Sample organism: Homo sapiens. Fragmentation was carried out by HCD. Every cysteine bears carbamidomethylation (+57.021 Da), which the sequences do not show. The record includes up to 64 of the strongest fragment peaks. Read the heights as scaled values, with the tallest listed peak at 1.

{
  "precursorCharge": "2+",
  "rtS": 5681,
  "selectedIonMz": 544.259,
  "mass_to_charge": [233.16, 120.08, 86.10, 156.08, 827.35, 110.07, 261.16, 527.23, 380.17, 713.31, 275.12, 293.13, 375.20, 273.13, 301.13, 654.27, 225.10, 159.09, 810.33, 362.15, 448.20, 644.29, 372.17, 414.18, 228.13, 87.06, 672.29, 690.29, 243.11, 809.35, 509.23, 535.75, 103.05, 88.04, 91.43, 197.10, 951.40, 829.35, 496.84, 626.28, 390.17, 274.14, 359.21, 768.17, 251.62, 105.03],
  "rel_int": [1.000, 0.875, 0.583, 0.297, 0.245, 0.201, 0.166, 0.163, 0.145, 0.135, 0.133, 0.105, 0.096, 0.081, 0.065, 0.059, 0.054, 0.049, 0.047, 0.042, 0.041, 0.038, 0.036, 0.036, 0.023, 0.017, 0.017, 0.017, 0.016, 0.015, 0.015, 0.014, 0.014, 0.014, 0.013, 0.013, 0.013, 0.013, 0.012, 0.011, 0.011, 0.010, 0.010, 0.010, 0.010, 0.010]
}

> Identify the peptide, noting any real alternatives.
FINWFSHH
Estimated confidence: high
Runners-up: none

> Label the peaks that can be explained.
* 86.10 = Imm-L/I
* 87.06 = Imm-N
* 110.07 = Imm-H
* 120.08 = Imm-F
* 156.08 = y1
* 159.09 = Imm-W
* 197.10 = SH-CO internal
* 225.10 = SH internal
* 228.13 = IN internal
* 233.16 = a2
* 261.16 = b2
* 273.13 = NW-CO internal
* 275.12 = y2-H2O
* 293.13 = y2
* 301.13 = NW internal
* 362.15 = y3-H2O
* 372.17 = FSH internal
* 375.20 = b3
* 380.17 = y3
* 414.18 = y6²⁺
* 448.20 = NWF internal
* 509.23 = y4-H2O
* 527.23 = y4
* 713.31 = y5
* 809.35 = y6-H2O
* 810.33 = y6-NH3
* 827.35 = y6